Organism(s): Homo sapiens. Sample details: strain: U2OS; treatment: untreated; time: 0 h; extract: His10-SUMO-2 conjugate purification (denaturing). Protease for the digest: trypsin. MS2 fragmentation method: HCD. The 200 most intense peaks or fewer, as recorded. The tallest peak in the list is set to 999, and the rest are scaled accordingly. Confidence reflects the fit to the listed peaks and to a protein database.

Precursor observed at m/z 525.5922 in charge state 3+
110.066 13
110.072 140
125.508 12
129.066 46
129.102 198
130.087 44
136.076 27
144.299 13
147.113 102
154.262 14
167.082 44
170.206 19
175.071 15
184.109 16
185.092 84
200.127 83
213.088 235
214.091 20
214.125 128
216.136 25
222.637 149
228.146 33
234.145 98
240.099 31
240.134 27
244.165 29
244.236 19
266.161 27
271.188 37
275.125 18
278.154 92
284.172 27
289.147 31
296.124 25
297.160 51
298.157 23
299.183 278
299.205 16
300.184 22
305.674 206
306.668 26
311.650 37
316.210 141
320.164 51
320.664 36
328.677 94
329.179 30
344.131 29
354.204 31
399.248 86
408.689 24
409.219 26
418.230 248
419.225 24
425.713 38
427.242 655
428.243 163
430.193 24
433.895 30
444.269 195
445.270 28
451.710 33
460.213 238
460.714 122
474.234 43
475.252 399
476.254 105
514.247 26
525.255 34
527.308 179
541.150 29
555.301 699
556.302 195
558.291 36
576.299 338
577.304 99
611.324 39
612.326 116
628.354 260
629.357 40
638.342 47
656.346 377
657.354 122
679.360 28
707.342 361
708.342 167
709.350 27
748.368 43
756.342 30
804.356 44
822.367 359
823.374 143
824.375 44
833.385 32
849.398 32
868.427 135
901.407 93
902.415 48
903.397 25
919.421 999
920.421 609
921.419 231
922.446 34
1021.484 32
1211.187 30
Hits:
  RAAQQTPDMTGPSSK	99%
Modifications: none | Calculated mass: 1573.7519 Da | Share of listed intensity explained: 81% | Cleavages seen: 12 of 14 | Protein: Zinc finger protein 521 (ZNF521, Q96K83) | Residues whose order the peaks leave open: R1-A2, P12-S13
Explained peaks: y1-18 (129.102) | y1-17 (130.087) | y1 (147.113) | internal-PS-18 (167.082) | internal-SS (175.071) | internal-PS (185.092) | internal-PD (213.088) | internal-PD M+1 (214.091) | b4(2+) (214.125) | y2-18 (216.136) | b2 (228.146) | y2 (234.145) | a3 (271.188) | b5(2+) (278.154) | b3 (299.183) | b3 M+1 (300.184) | b6-17(2+) (320.164) | b6-17(2+) M+1 (320.664) | b6(2+) (328.677) | b6(2+) M+1 (329.179) | internal-PDM (344.131) | a4 (399.248) | y4 (418.230) | b8-18(2+) (425.713) | b4 (427.242) | b4 M+1 (428.243) | y9(2+) (460.213) | y9(2+) M+1 (460.714) | y5 (475.252) | y5 M+1 (476.254) | a5 (527.308) | b5 (555.301) | b5 M+1 (556.302) | y6-18 (558.291) | y6 (576.299) | y6 M+1 (577.304) | a6 (628.354) | a6 M+1 (629.357) | b6-18 (638.342) | b6 (656.346) | b6 M+1 (657.354) | y7 (707.342) | y7 M+1 (708.342) | y7 M+2 (709.350) | y8-18 (804.356) | y8 (822.367) | y8 M+1 (823.374) | y8 M+2 (824.375) | b8 (868.427) | y9-18 (901.407) | y9-18 M+1 (902.415) | y9 (919.421) | y9 M+1 (920.421) | y9 M+2 (921.419)